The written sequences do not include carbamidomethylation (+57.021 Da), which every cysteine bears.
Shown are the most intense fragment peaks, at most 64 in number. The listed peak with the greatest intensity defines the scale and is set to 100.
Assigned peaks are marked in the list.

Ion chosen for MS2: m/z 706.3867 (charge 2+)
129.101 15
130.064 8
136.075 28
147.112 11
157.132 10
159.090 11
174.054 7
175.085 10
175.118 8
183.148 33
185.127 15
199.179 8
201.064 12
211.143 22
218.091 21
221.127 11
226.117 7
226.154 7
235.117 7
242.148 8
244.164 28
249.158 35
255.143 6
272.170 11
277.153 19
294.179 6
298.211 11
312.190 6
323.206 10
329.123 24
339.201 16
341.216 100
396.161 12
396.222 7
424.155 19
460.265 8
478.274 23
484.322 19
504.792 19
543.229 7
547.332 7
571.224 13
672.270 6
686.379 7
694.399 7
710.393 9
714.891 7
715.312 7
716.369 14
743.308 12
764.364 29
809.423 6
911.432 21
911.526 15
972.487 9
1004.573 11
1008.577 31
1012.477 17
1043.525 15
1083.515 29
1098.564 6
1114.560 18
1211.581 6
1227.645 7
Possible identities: not identified

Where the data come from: The digest was prepared with trypsin. Instrument: Orbitrap Fusion Lumos, HCD.